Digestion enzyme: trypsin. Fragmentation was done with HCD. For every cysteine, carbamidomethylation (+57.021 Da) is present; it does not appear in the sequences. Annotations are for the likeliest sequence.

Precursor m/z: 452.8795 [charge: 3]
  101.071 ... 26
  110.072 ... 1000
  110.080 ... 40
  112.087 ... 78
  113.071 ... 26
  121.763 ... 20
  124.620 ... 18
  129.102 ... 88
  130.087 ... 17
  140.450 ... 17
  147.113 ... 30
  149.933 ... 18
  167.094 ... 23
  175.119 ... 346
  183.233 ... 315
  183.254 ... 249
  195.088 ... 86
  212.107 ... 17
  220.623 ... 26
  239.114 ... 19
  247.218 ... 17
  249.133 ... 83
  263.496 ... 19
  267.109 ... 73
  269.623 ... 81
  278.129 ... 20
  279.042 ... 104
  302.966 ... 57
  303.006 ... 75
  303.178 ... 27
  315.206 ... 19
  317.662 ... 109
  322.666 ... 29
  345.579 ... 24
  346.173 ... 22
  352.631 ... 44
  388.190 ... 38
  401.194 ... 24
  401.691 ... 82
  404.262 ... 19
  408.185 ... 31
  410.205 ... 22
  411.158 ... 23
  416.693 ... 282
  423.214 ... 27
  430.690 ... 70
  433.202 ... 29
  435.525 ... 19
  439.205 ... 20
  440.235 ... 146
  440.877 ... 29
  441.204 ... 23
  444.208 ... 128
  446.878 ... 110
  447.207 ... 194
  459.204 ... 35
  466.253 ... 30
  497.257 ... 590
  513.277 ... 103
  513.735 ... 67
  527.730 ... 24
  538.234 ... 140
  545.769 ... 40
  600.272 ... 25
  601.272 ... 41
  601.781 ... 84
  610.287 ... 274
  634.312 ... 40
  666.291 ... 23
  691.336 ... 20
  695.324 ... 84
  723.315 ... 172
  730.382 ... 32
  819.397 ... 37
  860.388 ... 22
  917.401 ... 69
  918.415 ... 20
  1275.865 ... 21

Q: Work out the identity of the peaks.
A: 101.071 imm Q, 110.072 imm H, 112.087 imm R-NH3, 167.094 internal GH-CO, 175.119 y1, 195.088 internal GH, 212.107 b3(2+), 220.623 y3(2+), 239.114 a2, 249.133 y4(2+), 267.109 b2, 269.623 b4(2+), 303.178 y2, 317.662 y5(2+), 346.173 y6(2+), 401.691 y7-NH3(2+), 410.205 y7(2+), 423.214 b3, 430.690 b7(2+), 440.235 y3, 446.878 prec-H2O(3+), 447.207 prec-NH3(3+), 459.204 b8(2+), 497.257 y4, 527.730 b9(2+), 538.234 b4, 545.769 y9(2+), 601.272 y10-H2O(2+), 601.781 y10-NH3(2+), 610.287 y10(2+), 634.312 y5, 666.291 b5, 691.336 y6, 695.324 a6, 723.315 b6, 819.397 y7, 860.388 b7, 917.401 b8

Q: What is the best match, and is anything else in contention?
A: HERDQGHGHQR, near certain, 99%